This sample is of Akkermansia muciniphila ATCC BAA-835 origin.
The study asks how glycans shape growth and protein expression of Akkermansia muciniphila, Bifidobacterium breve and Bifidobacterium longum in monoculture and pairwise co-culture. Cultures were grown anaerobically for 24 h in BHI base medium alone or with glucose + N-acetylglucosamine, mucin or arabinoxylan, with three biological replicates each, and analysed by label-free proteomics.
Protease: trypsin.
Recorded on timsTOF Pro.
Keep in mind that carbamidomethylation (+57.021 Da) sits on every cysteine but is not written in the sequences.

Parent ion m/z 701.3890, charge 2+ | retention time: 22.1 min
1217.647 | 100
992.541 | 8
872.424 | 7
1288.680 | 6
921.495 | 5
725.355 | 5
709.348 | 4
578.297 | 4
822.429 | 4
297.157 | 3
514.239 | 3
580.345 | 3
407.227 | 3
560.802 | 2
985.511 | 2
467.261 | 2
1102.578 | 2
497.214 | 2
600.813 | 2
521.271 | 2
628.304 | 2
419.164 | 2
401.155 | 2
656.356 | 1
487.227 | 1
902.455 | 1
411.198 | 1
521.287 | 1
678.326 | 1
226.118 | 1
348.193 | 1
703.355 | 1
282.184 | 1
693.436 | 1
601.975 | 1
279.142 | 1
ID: IAPQAVIEELYR (99%)
Calculated monoisotopic mass: 1400.7664 Da
Error: -2.1 ppm
Intensity explained: 75%
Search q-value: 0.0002
Protein: Acetolactate synthase (Amuc_1650, B2UM25)
Taxon: Akkermansia muciniphila
Order taken from the database: E8-R12
Peak assignments: 226.118: PQ internal, 282.184: b3, 297.157: APQ internal, 560.802: y9++, 580.345: b6, 600.813: y10-NH3++, 693.436: b7, 709.348: y5, 822.429: y6, 921.495: y7, 992.541: y8, 1102.578: y9-H2O, 1217.647: y10, 1288.680: y11